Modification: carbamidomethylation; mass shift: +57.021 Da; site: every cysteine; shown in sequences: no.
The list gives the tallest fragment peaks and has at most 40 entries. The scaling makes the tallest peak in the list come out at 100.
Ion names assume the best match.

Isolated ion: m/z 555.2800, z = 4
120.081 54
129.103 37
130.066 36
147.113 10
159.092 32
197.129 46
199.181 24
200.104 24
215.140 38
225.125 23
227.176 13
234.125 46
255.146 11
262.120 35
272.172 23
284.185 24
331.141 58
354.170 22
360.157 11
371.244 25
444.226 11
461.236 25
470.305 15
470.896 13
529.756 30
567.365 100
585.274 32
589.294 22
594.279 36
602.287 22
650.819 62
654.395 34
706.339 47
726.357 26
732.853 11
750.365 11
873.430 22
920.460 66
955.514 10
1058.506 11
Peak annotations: y1 (147.113) | y4 (461.236) | y5 (589.294) | y6 (726.357) | y7 (873.430) | y9 (1058.506) | y9++ (529.756) | y10++ (594.279) | y11++ (650.819) | y13++ (750.365) | y1-H2O (129.103) | y10-H2O++ (585.274) | y12-NH3++ (706.339) | b2-H2O (225.125) | b3-H2O (354.170) | b5-H2O (602.287) | a2 (215.140) | int. AQ (200.104) | F immonium (120.081)
Call: ELEFTVAQLEGQFHQENAK
Confidence in the match: secure, 99%
PTMs: none; Elemental formula: C98H148N26O33; Calculated mass: 2217.0702 Da; Bond coverage: 9 of 18; Protein's organism: Homo sapiens; Stretches of unproven order: E1-V6, A7-Q8, G11-Q12, E16-A18

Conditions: The material is from Homo sapiens. The protease here was trypsin. Fragmentation mode: HCD.